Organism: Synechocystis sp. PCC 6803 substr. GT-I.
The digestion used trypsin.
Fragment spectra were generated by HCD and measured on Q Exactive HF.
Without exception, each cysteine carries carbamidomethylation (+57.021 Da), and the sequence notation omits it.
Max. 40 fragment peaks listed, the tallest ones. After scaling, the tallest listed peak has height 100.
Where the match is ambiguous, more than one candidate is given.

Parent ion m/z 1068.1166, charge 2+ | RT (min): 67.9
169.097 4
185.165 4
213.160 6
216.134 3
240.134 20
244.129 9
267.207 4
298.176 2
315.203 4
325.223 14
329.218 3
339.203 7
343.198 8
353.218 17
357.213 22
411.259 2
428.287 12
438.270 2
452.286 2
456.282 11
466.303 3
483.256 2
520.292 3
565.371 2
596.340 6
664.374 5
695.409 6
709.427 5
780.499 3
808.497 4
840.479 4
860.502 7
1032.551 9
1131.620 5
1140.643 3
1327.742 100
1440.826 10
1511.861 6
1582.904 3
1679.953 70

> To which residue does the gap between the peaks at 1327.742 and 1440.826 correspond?
The spacing comes out at 113.084. That corresponds to leucine or isoleucine (L/I), residue mass 113.084.

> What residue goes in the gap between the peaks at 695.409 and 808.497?
Between the peaks lies a gap of 113.088, matching leucine or isoleucine (L/I), for which the residue mass is 113.084.

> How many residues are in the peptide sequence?
A total of 21 residues.

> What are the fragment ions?
520.292: y4, 860.502: y7 +QLV, 1032.551: y9 +GD, 1131.620: y10 +V, 1327.742: y12 +PV, 664.374: y12 2+, 1440.826: y13 +I, 1511.861: y14 +A, 1582.904: y15 +A, 1679.953: y16 +P, 840.479: y16 2+, 213.160: b2 +IV, 357.213: b4 +SG, 456.282: b5 +V, 695.409: b8 +PAA, 808.497: b9 +I, 339.203: b4-H2O, 438.270: b5-H2O, 185.165: a2, 329.218: a4, 428.287: a5, 780.499: a9, 169.097: internal-PA, 240.134: internal-PAA, 244.129: internal-VSG, 343.198: internal-VSGV, 353.218: internal-PAAI

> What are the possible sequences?
IVSGVPAAIPVVGDQLVTLMR, 0.99

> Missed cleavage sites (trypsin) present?
None present.

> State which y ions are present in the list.
y4, y7, y9, y10, y12, y13, y14, y15 and y16.

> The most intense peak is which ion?
At m/z 1327.742: y12, corresponding to the last 12 residues (PVVGDQLVTLMR), charge 1+.

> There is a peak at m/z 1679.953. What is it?
m/z 1679.953 is labelled y16, which refers to the last 16 residues (PAAIPVVGDQLVTLMR), charge 1+.